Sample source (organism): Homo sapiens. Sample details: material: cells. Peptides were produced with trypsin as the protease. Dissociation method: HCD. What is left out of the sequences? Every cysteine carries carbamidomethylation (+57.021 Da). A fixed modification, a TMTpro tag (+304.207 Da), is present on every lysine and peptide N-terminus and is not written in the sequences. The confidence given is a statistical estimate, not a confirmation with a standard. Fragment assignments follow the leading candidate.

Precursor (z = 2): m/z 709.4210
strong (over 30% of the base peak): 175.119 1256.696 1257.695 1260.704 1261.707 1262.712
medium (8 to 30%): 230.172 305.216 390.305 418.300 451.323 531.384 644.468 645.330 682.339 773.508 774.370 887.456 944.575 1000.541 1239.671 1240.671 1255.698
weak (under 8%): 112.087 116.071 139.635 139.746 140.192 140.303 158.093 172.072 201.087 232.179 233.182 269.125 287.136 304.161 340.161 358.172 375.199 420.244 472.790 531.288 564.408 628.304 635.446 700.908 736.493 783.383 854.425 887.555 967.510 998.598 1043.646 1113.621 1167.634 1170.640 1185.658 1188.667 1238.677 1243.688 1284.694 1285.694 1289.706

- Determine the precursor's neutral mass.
  By the relation M = (m/z − 1.00728) × 2, M is 1416.827 Da.

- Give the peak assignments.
  175.12 = y1 | 304.16 = y2 | 375.20 = y3 | 531.29 = y5 | 645.33 = y6 | 774.37 = y7 | 887.46 = y8 | 1000.54 = y9 | 418.30 = b1 | 531.38 = b2 | 644.47 = b3 | 773.51 = b4 | 887.56 = b5 | 944.58 = b6 | 1043.65 = b7 | 158.09 = y1-17 | 287.14 = y2-17 | 358.17 = y3-17 | 628.30 = y6-17 | 390.31 = a1 | 700.91 = precursor-17^2 | 112.09 = immonium R-17 | 305.22 = tag ion

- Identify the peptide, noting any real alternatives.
  ILIENGVAER [99%]

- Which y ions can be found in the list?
  y1, y2, y3, y5, y6, y7, y8 and y9.

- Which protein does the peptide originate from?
  RNA cytidine acetyltransferase (NAT10, Q9H0A0), residues 12 to 21.